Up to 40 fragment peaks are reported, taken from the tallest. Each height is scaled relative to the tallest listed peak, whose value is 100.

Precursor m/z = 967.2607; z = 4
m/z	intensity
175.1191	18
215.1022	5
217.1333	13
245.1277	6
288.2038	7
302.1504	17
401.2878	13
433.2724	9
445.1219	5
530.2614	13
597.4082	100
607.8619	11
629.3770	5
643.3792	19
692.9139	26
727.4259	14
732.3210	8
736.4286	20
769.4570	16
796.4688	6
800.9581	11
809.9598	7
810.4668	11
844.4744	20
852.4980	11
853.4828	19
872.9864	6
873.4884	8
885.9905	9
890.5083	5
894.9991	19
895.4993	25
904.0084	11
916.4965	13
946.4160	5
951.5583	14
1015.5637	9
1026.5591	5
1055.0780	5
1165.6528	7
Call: [iTRAQ8plex]-QLSRPLSQAVSFSTPFGLDSDVDVVM[Oxidation]GDPVLLR
Confidence in the match: probable, 90%
Modifications: an iTRAQ 8-plex tag on the N-terminus and oxidation on M26; Mass error: -2.6 ppm; From protein: Calmodulin regulated spectrin-associated protein family, member 3 (Camsap3, A0A8I6AHT4); Protein positions: 424-456; Residues whose order the peaks leave open: L2-Q8, P15-V24, G27-D28, P29-V30
Peak identities:
  597.41 y5
  692.91 b10^2+
  895.50 b14-NH3^2+
  844.47 b13-H2O^2+
  736.43 b11^2+
  643.38 b9^2+
  895.00 b14-H2O^2+
  853.48 b13^2+
  175.12 y1
  302.15 internal-PFG
  769.46 y7
  727.43 b11-H2O^2+
  951.56 y9-CH4SO
  530.26 internal-PFGLD
  916.50 y8
  401.29 y3
  217.13 internal-PF-CO
  800.96 b12-H2O^2+
  852.50 y8-CH4SO
  607.86 b8^2+
  904.01 b14^2+
  810.47 b12^2+ isotope
  433.27 b1
  1015.56 y9
  288.20 y2
  809.96 b12^2+
  1165.65 y11-CH4SO
  245.13 internal-PF
  215.10 internal-DV

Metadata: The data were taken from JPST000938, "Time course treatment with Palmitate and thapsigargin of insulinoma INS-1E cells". Sample from Rattus rattus. The sample: material: INS-1E insulinoma cells; strain: INS-1E. Proteins were cut into peptides with trypsin. Instrument: LTQ Orbitrap Velos (fragmentation by HCD).